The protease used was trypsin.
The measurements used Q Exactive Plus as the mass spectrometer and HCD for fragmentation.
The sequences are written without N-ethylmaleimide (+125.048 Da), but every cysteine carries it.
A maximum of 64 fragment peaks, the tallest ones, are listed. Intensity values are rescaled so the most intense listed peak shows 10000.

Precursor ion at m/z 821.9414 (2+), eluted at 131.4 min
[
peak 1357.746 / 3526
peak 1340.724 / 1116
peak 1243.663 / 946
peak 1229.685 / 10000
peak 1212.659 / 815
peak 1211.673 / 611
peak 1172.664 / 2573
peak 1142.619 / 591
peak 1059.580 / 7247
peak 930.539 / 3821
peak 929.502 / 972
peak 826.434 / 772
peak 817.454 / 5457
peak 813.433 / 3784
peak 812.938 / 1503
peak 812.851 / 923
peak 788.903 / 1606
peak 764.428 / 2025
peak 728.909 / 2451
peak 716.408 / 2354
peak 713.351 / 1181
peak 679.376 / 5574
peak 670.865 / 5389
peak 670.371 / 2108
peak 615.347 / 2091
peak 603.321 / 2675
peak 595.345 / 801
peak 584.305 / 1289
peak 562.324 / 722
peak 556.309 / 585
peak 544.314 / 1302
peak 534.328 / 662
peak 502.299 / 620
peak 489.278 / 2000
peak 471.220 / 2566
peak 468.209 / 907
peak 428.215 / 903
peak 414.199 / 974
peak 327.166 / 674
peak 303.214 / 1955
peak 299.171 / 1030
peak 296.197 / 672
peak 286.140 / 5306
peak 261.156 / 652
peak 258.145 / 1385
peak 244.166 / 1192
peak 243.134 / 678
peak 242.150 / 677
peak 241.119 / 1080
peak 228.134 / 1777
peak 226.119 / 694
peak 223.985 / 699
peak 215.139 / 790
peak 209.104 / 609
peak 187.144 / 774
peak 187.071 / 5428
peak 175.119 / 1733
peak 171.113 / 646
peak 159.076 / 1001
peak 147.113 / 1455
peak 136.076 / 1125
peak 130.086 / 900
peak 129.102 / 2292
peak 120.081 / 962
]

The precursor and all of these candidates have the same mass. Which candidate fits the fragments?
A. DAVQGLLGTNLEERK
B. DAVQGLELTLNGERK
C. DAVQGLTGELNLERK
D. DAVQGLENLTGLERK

B - DAVQGLELTLNGERK.

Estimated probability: 99%
Assigned peaks: 129.102: y(1)-H2O | 130.086: y(1)-NH3 | 147.113: y(1) | 159.076: a(2) | 171.113: int. AV | 187.071: b(2) | 187.144: int. LT-CO | 215.139: int. LT | 228.134: int. VQ | 243.134: int. LE | 258.145: a(3) | 286.140: b(3) | 299.171: int. AVQ | 303.214: y(2) | 414.199: b(4) | 428.215: int. QGLE | 471.220: b(5) | 489.278: y(4) | 556.309: a(6) | 584.305: b(6) | 603.321: y(5) | 615.347: y(11)++ | 670.371: y(12)-H2O++ | 670.865: y(12)-NH3++ | 679.376: y(12)++ | 713.351: b(7) | 716.408: y(6) | 728.909: y(13)++ | 764.428: y(14)++ | 812.938: parent-H2O++ | 813.433: parent-NH3++ | 817.454: y(7) | 826.434: b(8) | 930.539: y(8) | 1059.580: y(9) | 1172.664: y(10) | 1211.673: y(11)-H2O | 1212.659: y(11)-NH3 | 1229.685: y(11) | 1340.724: y(12)-NH3 | 1357.746: y(12)